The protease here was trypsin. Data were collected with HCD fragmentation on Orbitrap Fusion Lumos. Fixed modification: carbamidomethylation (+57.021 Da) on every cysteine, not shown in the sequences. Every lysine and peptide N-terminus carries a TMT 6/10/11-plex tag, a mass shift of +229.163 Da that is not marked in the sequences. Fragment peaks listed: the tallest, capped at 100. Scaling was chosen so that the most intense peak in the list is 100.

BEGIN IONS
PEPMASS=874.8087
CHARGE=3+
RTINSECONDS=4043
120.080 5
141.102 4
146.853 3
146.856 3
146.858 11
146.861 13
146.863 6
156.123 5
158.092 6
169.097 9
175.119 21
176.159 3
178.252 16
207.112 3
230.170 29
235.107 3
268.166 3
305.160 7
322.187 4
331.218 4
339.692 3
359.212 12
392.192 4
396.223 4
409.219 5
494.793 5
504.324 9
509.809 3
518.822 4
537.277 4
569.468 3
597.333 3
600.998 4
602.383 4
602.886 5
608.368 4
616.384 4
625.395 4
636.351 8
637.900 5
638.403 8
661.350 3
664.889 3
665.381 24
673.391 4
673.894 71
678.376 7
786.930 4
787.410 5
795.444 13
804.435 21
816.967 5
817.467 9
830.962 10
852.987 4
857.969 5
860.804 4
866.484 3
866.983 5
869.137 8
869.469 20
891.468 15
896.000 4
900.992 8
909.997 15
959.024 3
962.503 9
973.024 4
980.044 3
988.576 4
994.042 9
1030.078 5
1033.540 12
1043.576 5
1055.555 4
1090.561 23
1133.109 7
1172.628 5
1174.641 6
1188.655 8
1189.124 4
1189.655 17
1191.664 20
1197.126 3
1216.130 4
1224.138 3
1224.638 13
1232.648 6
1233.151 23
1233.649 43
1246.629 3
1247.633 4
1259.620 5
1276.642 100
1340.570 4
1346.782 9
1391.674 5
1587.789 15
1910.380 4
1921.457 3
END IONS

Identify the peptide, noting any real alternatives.
1. EYRKPVDWGAASPAVQSFR	0.99

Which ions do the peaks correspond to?
120.080 [imm. F] | 141.102 [internal PA-CO] | 158.092 [y1-NH3] | 169.097 [internal PA] | 175.119 [y1] | 207.112 [internal SF-CO] | 230.170 [intact tag] | 235.107 [internal SF] | 268.166 [internal PAV] | 305.160 [y2-NH3] | 322.187 [y2] | 331.218 [a1] | 339.692 [b3^2] | 359.212 [b1] | 392.192 [y3-NH3] | 396.223 [internal PAVQ] | 409.219 [y3] | 509.809 [b4-NH3^2] | 537.277 [y4] | 616.384 [b6^2] | 636.351 [y5] | 661.350 [b3-NH3] | 664.889 [b7-H2O^2] | 665.381 [b7-NH3^2] | 673.894 [b7^2] | 678.376 [b3] | 786.930 [b9-NH3^2] | 787.410 [y7-NH3] | 795.444 [b9^2] | 804.435 [y7] | 830.962 [b10^2] | 857.969 [b11-NH3^2] | 866.484 [b11^2] | 866.983 [b11^2 iso1] | 869.137 [p-NH3^3] | 869.469 [p-NH3^3 iso1] | 891.468 [y8] | 900.992 [b12-H2O^2] | 909.997 [b12^2] | 962.503 [y9] | 973.024 [y16^2] | 994.042 [b14^2] | 1033.540 [y10] | 1043.576 [b15^2] | 1090.561 [y11] | 1259.620 [y12-NH3] | 1276.642 [y12] | 1346.782 [b7] | 1391.674 [y13] | 1587.789 [y15]

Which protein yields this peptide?
Gamma-crystallin S (CRYGS, P06504, Bos taurus), residues 156 to 174.